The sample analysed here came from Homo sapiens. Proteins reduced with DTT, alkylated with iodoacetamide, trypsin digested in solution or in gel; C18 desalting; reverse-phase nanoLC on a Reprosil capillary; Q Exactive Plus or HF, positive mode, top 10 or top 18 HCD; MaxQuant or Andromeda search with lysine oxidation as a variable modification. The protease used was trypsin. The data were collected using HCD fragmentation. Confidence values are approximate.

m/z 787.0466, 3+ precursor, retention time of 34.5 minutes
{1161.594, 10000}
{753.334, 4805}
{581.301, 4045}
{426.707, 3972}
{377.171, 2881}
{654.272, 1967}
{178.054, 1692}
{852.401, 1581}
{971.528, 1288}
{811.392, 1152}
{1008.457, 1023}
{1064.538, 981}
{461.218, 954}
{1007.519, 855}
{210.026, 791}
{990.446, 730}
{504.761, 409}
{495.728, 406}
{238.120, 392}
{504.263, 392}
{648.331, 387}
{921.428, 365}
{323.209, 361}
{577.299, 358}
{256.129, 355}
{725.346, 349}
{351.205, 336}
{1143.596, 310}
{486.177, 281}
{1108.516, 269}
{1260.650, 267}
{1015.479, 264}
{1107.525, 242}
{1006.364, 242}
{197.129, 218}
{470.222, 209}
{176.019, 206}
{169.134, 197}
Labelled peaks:
577.30 y6
648.33 y7
811.39 y8
1007.52 y10
504.26 y10(2+)
1064.54 y11
1161.59 y12
581.30 y12(2+)
1260.65 y13
486.18 b5
654.27 b7
753.33 b8
852.40 b9
1143.60 y12-H2O
921.43 b10-H2O
169.13 int VP-CO
197.13 int VP
351.21 int VPGP
504.76 y10(2+) 13C
Best match: [+57.0215]-C[+57.0215]PGGGPAVVSC[+57.0215]VPGPVYAASSGQK
Confidence in the match: 0.35
Other contenders: none found